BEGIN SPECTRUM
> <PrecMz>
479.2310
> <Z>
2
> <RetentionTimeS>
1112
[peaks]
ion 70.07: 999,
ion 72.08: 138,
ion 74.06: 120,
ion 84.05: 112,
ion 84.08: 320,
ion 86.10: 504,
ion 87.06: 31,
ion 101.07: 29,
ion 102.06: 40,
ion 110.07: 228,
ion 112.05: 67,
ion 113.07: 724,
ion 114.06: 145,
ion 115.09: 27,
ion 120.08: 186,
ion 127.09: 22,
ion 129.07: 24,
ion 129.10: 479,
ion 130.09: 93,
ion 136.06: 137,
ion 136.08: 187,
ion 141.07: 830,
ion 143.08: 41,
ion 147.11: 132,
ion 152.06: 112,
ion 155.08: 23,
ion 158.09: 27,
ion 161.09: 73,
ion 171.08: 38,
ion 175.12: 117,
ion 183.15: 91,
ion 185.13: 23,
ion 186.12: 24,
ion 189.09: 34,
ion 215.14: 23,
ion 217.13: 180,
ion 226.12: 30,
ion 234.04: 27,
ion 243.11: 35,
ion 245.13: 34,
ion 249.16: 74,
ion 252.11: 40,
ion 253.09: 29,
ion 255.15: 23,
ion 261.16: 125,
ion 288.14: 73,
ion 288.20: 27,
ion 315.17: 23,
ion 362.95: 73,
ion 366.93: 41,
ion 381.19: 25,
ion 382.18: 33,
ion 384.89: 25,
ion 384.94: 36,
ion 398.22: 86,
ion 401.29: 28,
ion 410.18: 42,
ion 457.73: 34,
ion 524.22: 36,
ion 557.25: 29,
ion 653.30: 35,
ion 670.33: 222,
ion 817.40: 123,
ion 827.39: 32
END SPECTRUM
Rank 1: (+43.01)-PFGNTHNK
Confidence: 0.98
Share of listed intensity explained: 63%; From protein: Creatine kinase M-type (CKM, P06732); Location: 2-9; Species: Homo sapiens; Measured neutral mass: 956.447 Da
Peaks accounted for:
  70.07 Imm-P
  74.06 Imm-T
  84.08 Imm-K-NH3
  87.06 Imm-N
  110.07 Imm-H
  113.07 a1
  120.08 Imm-F
  129.10 y1-H2O
  130.09 y1-NH3
  141.07 b1
  147.11 y1
  252.11 int. HN
  261.16 y2
  288.14 b2
  381.19 y3-NH3
  398.22 y3
  410.18 int. GNTH
  653.30 y6-NH3
  670.33 y6
  817.40 y7

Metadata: This sample is of Homo sapiens origin. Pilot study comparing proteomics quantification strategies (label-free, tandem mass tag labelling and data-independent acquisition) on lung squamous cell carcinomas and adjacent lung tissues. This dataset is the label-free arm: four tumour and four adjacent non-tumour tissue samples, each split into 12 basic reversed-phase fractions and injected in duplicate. Sample details: material: lung tissue; clinical group: adjacent non-tumor lung; method: label-free LC-MS/MS, Q Exactive, basic reversed-phase fractionation; fraction: bRPLC fraction 05. Proteins were digested with trypsin. Note that fragmentation was by HCD.